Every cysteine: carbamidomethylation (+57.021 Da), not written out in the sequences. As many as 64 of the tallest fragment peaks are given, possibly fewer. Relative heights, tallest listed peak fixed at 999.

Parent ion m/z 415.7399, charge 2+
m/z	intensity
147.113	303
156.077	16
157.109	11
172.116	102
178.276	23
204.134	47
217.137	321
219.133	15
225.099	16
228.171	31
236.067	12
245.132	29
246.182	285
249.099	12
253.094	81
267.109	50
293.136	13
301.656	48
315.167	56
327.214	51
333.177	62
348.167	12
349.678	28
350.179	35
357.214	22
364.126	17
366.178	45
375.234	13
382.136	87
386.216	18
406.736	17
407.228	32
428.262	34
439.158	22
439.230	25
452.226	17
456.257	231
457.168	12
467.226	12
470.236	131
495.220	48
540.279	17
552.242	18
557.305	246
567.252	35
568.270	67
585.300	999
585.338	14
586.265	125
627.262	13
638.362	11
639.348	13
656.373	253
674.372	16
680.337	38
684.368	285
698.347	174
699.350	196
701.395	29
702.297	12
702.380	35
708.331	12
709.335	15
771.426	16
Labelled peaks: y1 = 147.113; y2-18 = 228.171; y2 = 246.182; b3 = 327.214; y3-18 = 357.214; p-18^2 = 406.736; p-17^2 = 407.228; a4 = 428.262; b4-17 = 439.230; b4 = 456.257; a5 = 557.305; b5-17 = 568.270; b5 = 585.300; a6 = 656.373; y6 = 674.372; b6 = 684.368
Top hit: RAVEEVK - 99%
Modified residues: none | Elemental formula: C35H63N11O12 | Precursor error: -0.6 ppm | Intensity explained: 57% | Bonds covered: 5 of 6 | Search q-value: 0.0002 | Precursor neutral mass: 829.465 Da

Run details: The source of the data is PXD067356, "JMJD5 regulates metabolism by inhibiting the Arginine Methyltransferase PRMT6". Organisms in this study: Homo sapiens and Mus musculus. The sample: genotype: JMJD5 wild type. Digestion protease: trypsin. Data were collected with HCD fragmentation on Orbitrap Fusion Lumos.